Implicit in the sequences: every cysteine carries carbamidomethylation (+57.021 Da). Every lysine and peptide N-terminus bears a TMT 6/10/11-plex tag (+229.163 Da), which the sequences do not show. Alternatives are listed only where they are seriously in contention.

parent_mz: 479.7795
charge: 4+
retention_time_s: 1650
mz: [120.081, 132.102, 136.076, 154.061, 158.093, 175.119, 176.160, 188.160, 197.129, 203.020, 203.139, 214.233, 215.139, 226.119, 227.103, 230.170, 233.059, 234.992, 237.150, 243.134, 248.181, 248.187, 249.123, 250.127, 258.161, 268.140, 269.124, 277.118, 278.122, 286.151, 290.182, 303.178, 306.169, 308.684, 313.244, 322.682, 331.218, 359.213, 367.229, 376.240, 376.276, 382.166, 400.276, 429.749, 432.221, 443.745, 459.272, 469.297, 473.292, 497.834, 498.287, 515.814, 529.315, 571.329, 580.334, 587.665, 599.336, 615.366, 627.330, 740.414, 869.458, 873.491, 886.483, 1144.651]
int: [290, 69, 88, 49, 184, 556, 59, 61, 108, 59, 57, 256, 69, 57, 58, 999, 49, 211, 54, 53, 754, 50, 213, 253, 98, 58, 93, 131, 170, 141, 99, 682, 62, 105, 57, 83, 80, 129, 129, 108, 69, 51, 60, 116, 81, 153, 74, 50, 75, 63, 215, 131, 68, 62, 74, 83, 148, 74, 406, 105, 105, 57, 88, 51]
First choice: ERELELQKEQR (prob. 0.99)
Modifications: only the fixed ones
Mass error: -0.2 ppm
Bond coverage: 9 of 10
Protein match: Spectrin alpha chain, non-erythrocytic 1 (Sptan1, P16546)
Taxon: Mus musculus
Stretches of unproven order: Q7-K8
Fragment assignments:
158.093 y1-NH3
175.119 y1
230.170 intact tag
258.161 b2++
286.151 y2-NH3
303.178 y2
322.682 b3++
331.218 a1
359.213 b1
432.221 y3
443.745 b5++
459.272 y5++
498.287 b2-NH3
515.814 y6++
571.329 y7-H2O++
580.334 y7++
615.366 internal-QKE
627.330 b3-NH3
740.414 b4-NH3
869.458 b5-NH3
886.483 b5

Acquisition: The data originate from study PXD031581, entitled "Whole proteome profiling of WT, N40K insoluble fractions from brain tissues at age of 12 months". Source species: Mus musculus. Sample conditions: run type: fraction series; material: hippocampus; time: 12 months of age; extract: RIPA-insoluble fraction (8 M urea, 2% SDS); tmt mix: wild type and N40K transgenic; fraction: 30. Digestion protease: trypsin. Data were collected with HCD fragmentation on Q Exactive HF.